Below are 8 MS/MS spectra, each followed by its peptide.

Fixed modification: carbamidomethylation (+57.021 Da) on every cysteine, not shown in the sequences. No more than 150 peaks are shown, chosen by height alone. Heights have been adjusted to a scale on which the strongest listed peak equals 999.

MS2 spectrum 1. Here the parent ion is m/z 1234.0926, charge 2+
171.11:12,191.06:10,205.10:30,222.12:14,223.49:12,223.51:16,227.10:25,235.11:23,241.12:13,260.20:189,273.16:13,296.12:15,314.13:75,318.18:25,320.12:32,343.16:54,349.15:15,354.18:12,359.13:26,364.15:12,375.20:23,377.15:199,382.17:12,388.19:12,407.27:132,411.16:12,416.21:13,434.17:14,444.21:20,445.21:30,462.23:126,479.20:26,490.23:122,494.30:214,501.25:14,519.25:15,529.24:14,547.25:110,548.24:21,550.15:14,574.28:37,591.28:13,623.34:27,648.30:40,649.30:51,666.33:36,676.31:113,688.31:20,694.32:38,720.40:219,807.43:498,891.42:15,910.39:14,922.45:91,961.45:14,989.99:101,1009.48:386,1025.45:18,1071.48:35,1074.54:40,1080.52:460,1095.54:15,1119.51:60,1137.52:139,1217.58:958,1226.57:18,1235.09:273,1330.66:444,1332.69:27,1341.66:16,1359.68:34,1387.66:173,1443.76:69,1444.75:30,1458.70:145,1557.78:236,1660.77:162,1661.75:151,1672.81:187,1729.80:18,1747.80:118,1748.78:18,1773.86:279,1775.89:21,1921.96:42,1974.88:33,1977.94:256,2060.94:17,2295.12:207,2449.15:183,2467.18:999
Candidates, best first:
  GDFGLGFTDNIIHASDSPESFIK [99%]
Theoretical neutral mass: 2466.1703 Da
Error: +0.1 ppm
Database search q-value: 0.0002
Taxon: Nitrososphaera viennensis
Fragment assignments:
m/z 260.20: y2
m/z 407.27: y3
m/z 494.30: y4
m/z 623.34: y5
m/z 720.40: y6
m/z 807.43: y7
m/z 922.45: y8
m/z 1009.48: y9
m/z 1080.52: y10
m/z 1217.58: y11
m/z 1330.66: y12
m/z 1443.76: y13
m/z 1557.78: y14
m/z 1672.81: y15
m/z 1773.86: y16
m/z 1977.94: y18
m/z 1074.54: y20^2+
m/z 2295.12: y21
m/z 320.12: b3
m/z 377.15: b4
m/z 490.23: b5
m/z 547.25: b6
m/z 694.32: b7
m/z 910.39: b9
m/z 1137.52: b11
m/z 1387.66: b13
m/z 1458.70: b14
m/z 1660.77: b16
m/z 1747.80: b17
m/z 2060.94: b20
m/z 359.13: b4-H2O
m/z 529.24: b6-H2O
m/z 676.31: b7-H2O
m/z 1119.51: b11-H2O
m/z 1729.80: b17-H2O
m/z 349.15: a4
m/z 462.23: a5
m/z 2467.18: p
m/z 171.11: internal-GL
m/z 205.10: internal-FG
m/z 227.10: internal-PE
m/z 235.11: internal-SF
m/z 296.12: internal-SPE-H2O
m/z 314.13: internal-SPE
m/z 318.18: internal-FGL
m/z 343.16: internal-DNI
m/z 364.15: internal-FTD
m/z 375.20: internal-FGLG
m/z 411.16: internal-HASD

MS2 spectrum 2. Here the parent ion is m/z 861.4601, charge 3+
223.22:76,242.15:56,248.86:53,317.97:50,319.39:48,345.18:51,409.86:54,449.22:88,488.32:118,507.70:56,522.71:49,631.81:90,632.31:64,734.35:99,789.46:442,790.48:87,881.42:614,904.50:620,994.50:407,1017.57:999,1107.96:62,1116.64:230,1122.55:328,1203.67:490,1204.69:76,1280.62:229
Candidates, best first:
  REYPTSFIQTGVSVIDGMLTLVR [99%]
Theoretical neutral mass: 2581.3574 Da
Error: +0.4 ppm
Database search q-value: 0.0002
Taxon: Nitrososphaera viennensis
Fragment assignments:
m/z 488.32: y4
m/z 789.46: y7
m/z 904.50: y8
m/z 1017.57: y9
m/z 1116.64: y10
m/z 1203.67: y11
m/z 449.22: b3
m/z 734.35: b6
m/z 881.42: b7
m/z 994.50: b8
m/z 1122.55: b9
m/z 1280.62: b11
m/z 631.81: b11-H2O^2+
m/z 242.15: internal-IQ
m/z 345.18: internal-TGVS

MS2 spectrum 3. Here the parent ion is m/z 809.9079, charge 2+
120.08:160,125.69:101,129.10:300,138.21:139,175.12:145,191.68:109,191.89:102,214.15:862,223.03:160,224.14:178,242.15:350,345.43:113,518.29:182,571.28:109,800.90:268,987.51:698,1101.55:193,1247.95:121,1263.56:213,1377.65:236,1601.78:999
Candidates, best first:
  QIFENPDKELTER [90%]
Theoretical neutral mass: 1617.7999 Da
Error: +0.9 ppm
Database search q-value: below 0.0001
Taxon: Nitrososphaera viennensis
Fragment assignments:
m/z 175.12: y1
m/z 518.29: y4
m/z 987.51: y8
m/z 1101.55: y9
m/z 1377.65: y11
m/z 242.15: b2
m/z 224.14: b2-H2O
m/z 214.15: a2
m/z 800.90: p-H2O^2+
m/z 120.08: imm. F

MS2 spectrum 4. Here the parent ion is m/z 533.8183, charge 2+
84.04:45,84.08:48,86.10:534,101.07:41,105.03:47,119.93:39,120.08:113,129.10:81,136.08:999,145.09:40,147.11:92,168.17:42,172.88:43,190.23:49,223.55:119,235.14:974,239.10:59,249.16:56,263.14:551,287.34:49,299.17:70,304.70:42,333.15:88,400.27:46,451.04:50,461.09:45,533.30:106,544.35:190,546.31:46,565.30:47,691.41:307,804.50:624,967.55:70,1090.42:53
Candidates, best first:
  VYLFGQLVK [99%]
Theoretical neutral mass: 1065.6223 Da
Error: -0.2 ppm
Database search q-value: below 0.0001
Taxon: Nitrososphaera viennensis
Fragment assignments:
m/z 147.11: y1
m/z 544.35: y5
m/z 691.41: y6
m/z 804.50: y7
m/z 263.14: b2
m/z 129.10: y1-H2O
m/z 235.14: a2
m/z 299.17: internal-GQL
m/z 333.15: internal-FGQ
m/z 84.04: imm. Q-NH3
m/z 84.08: imm. K-NH3
m/z 86.10: imm. L/I
m/z 101.07: imm. Q
m/z 120.08: imm. F
m/z 136.08: imm. Y

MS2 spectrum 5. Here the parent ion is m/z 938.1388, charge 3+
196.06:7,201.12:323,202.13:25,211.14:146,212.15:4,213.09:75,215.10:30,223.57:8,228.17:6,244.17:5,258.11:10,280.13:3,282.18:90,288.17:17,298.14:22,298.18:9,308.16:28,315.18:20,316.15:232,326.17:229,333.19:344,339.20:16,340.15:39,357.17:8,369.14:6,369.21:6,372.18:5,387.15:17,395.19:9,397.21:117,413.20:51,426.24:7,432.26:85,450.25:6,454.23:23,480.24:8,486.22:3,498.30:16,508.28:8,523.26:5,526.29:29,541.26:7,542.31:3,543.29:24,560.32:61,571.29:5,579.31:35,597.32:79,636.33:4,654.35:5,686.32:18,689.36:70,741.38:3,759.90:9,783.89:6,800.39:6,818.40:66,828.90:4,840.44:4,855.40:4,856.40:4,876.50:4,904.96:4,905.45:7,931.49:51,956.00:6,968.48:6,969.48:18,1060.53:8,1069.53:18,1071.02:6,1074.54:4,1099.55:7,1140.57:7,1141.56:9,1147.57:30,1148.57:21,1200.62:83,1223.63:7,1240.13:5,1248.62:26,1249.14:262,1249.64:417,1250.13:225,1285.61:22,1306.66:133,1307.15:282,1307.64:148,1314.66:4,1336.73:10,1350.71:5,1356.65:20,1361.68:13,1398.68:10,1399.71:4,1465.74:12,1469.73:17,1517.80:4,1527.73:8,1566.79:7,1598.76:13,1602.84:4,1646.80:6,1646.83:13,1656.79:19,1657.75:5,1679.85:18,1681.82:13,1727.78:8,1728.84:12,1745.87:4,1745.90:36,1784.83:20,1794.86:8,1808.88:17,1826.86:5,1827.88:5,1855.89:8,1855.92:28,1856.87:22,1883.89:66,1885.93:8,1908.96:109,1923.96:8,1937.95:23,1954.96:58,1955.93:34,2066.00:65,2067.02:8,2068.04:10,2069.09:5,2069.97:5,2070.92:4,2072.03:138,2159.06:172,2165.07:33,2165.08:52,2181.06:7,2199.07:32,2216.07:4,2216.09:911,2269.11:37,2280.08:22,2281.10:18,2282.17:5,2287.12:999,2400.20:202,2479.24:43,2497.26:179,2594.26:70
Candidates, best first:
  TVDPLAGSYYVERLTSEIEEQVWK [99%]
Theoretical neutral mass: 2811.3967 Da
Error: -0.8 ppm
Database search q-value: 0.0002
Taxon: Nitrososphaera viennensis
Fragment assignments:
m/z 333.19: y2
m/z 432.26: y3
m/z 560.32: y4
m/z 689.36: y5
m/z 818.40: y6
m/z 931.49: y7
m/z 1060.53: y8
m/z 1147.57: y9
m/z 1248.62: y10
m/z 1517.80: y12
m/z 1646.83: y13
m/z 1745.90: y14
m/z 1908.96: y15
m/z 2072.03: y16
m/z 2159.06: y17
m/z 2216.09: y18
m/z 2287.12: y19
m/z 2400.20: y20
m/z 1200.62: y20^2+
m/z 2497.26: y21
m/z 1249.14: y21^2+
m/z 1306.66: y22^2+
m/z 201.12: b2
m/z 316.15: b3
m/z 413.20: b4
m/z 526.29: b5
m/z 597.32: b6
m/z 654.35: b7
m/z 741.38: b8
m/z 315.18: y2-H2O
m/z 542.31: y4-H2O
m/z 543.29: y4-NH3
m/z 800.39: y6-H2O
m/z 1071.02: y17-H2O^2+
m/z 2199.07: y18-NH3
m/z 1099.55: y18-H2O^2+
m/z 2269.11: y19-H2O
m/z 2479.24: y21-H2O
m/z 1240.13: y21-H2O^2+
m/z 2594.26: y22-H2O
m/z 298.14: b3-H2O
m/z 395.19: b4-H2O
m/z 508.28: b5-H2O
m/z 579.31: b6-H2O
m/z 636.33: b7-H2O
m/z 498.30: a5
m/z 211.14: internal-PL
m/z 213.09: internal-DP
m/z 215.10: internal-VD
m/z 258.11: internal-EQ
m/z 282.18: internal-PLA
m/z 326.17: internal-DPL
m/z 339.20: internal-PLAG
m/z 357.17: internal-EQV
m/z 369.14: internal-EEQ-H2O
m/z 372.18: internal-EIE
m/z 387.15: internal-EEQ
m/z 397.21: internal-DPLA
m/z 426.24: internal-PLAGS
m/z 486.22: internal-EEQV
m/z 202.13: b2 isotope
m/z 212.15: internal-PL isotope
m/z 1249.64: y21^2+ isotope
m/z 1250.13: y21^2+ 2nd isotope
m/z 1307.15: y22^2+ isotope

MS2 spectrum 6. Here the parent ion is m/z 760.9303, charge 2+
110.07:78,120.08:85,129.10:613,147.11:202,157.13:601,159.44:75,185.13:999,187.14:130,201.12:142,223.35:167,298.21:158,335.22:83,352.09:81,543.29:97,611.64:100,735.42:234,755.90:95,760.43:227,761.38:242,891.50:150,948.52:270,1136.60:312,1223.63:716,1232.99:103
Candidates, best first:
  ALLSSTGGVSSLTLSK [90%]
Theoretical neutral mass: 1519.8457 Da
Error: +0.2 ppm
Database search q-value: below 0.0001
Fragment assignments:
m/z 147.11: y1
m/z 735.42: y7
m/z 891.50: y9
m/z 948.52: y10
m/z 1136.60: y12
m/z 1223.63: y13
m/z 185.13: b2
m/z 298.21: b3
m/z 129.10: y1-H2O
m/z 157.13: a2
m/z 201.12: internal-LS

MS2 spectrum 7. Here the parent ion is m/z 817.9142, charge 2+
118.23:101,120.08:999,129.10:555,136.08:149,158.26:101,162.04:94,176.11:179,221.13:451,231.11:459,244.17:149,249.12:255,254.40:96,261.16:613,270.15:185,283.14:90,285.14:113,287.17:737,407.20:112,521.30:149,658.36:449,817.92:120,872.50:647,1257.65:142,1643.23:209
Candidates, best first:
  FTEGDNVTIHFINK [90%]
Theoretical neutral mass: 1633.8100 Da
Error: +2.3 ppm
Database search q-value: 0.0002
Taxon: Nitrososphaera viennensis
Fragment assignments:
m/z 261.16: y2
m/z 521.30: y4
m/z 658.36: y5
m/z 872.50: y7
m/z 1257.65: y11
m/z 249.12: b2
m/z 129.10: y1-H2O
m/z 231.11: b2-H2O
m/z 221.13: a2
m/z 285.14: internal-HF
m/z 120.08: imm. F

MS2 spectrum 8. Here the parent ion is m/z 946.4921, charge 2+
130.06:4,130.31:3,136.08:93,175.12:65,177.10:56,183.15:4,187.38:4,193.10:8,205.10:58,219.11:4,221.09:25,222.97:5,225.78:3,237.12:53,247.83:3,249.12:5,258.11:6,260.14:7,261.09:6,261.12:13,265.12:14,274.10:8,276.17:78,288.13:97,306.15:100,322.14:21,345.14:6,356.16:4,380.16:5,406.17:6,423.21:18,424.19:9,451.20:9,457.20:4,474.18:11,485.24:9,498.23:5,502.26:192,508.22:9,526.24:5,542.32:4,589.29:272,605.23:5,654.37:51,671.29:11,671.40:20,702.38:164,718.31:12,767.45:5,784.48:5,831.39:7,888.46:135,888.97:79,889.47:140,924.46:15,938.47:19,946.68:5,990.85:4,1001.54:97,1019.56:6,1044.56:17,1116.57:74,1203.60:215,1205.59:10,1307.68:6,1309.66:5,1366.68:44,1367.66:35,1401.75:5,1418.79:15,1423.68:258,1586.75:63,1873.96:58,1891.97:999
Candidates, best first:
  DTGAEMLLNYLPVGSRR [90%]
Theoretical neutral mass: 1890.9622 Da
Error: +3.9 ppm
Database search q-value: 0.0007
Taxon: Nitrososphaera viennensis
Fragment assignments:
m/z 175.12: y1
m/z 671.40: y6
m/z 784.48: y7
m/z 1418.79: y12
m/z 888.97: y16^2+
m/z 274.10: b3
m/z 345.14: b4
m/z 474.18: b5
m/z 605.23: b6
m/z 718.31: b7
m/z 831.39: b8
m/z 654.37: y6-NH3
m/z 767.45: y7-NH3
m/z 1044.56: y9-NH3
m/z 1401.75: y12-NH3
m/z 1891.97: p
m/z 136.08: imm. Y
m/z 889.47: y16^2+ isotope

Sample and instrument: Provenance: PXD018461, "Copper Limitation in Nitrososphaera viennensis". Sampled organism(s): Nitrososphaera viennensis EN76. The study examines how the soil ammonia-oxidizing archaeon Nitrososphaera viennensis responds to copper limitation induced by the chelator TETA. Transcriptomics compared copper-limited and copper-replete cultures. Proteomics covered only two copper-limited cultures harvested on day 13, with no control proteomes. Proteins were cut into peptides with trypsin. Analysis was carried out on Q Exactive Plus. The peak lists were processed by MaxQuant, which moves fragments of known charge to their 1+ m/z.